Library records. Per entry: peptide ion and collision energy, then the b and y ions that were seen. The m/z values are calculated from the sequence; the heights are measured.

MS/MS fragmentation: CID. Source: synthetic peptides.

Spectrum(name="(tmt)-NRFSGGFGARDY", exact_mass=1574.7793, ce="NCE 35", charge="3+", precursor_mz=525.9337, mz_values=[182.081,250.661,262.627,297.108,344.213,364.672,367.711,396.222,421.693,424.732,453.209,498.267,500.314,562.296,581.268,616.794,728.336,785.358,842.379,929.411,1076.480], intensity_values=[0.11,0.42,0.05,0.16,0.11,0.16,0.11,0.16,0.05,0.16,0.11,0.37,0.11,1.00,1.00,0.11,0.26,0.21,0.37,0.21,0.11], annotation=["y1","b2^2+","y4^2+","y2","b1","y6^2+","b4^2+","b5^2+","y8^2+","b6^2+","y3","b7^2+","b2","b9^2+","y5","y11^2+","y6","y7","y8","y9","y10"])

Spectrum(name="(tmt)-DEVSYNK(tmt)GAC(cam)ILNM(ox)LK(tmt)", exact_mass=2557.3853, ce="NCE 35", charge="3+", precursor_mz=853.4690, mz_values=[345.197,376.276,474.240,573.308,647.856,676.367,711.885,791.900,904.984,962.006,1035.524,1092.066,1107.605], intensity_values=[0.25,0.25,0.25,0.25,0.25,0.25,0.50,0.75,1.00,0.75,0.25,0.25,0.25], annotation=["b1","y1","b2","b3","b7^2+","b8^2+","b9^2+","b10^2+","b12^2+","b13^2+","b14^2+","b15^2+","y15^2+"])

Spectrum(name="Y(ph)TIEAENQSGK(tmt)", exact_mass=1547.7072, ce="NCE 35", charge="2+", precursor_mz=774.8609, mz_values=[345.085,376.276,381.719,433.297,446.240,458.169,481.759,520.329,546.280,587.211,602.822,648.388,653.346,658.248,762.431,787.291,891.473,901.334,962.510,1029.392,1091.553,1116.425,1173.446,1204.637], intensity_values=[0.31,0.43,0.03,0.55,0.08,0.16,0.05,1.00,0.20,0.42,0.50,0.38,0.15,0.27,0.66,0.14,0.75,0.19,0.92,0.32,0.45,0.14,0.11,0.07], annotation=["b2","y1","y5^2+","y2","y6^2+","b3","y7^2+","y3","y8^2+","b4","y9^2+","y4","y10^2+","b5","y5","b6","y6","b7","y7","b8","y8","b9","b10","y9"])

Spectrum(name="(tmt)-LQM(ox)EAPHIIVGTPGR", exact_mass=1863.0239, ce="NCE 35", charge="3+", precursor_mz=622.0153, mz_values=[329.193,430.241,471.313,475.283,487.262,523.809,526.773,559.327,583.315,586.331,639.858,689.392,699.415,717.902,747.391,761.396,768.426,812.499,818.428,845.463,949.558,1046.611,1052.540], intensity_values=[0.05,0.05,0.05,0.12,0.37,0.20,1.00,0.13,0.53,0.45,0.32,0.28,0.77,0.07,0.20,0.03,0.03,0.32,0.38,0.03,0.05,0.07,0.03], annotation=["y3","y4","b2","y9^2+","y5","y10^2+","b7^2+","y11^2+","b8^2+","y6","b9^2+","b10^2+","y7","b11^2+","b4","y14^2+","b12^2+","y8","b5","b14^2+","y9","y10","b7"])

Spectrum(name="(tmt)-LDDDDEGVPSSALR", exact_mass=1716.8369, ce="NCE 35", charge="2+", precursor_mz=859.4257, mz_values=[343.254,359.240,446.272,458.281,515.762,533.304,573.308,630.357,688.335,729.425,786.447,803.362,915.489,932.405,989.426,1030.516,1088.495,1145.543,1185.547,1260.570,1272.579,1359.611,1375.597,1430.648,1543.733], intensity_values=[0.12,0.11,0.05,0.48,0.05,0.04,0.66,0.62,0.66,0.11,0.59,1.00,0.84,0.35,0.22,0.55,0.76,0.59,0.01,0.32,0.08,0.08,0.19,0.05,0.14], annotation=["b1","y3","y4","b2","y10^2+","y5","b3","y6","b4","y7","y8","b5","y9","b6","b7","y10","b8","y11","b9","y12","b10","b11","y13","b12","b13"])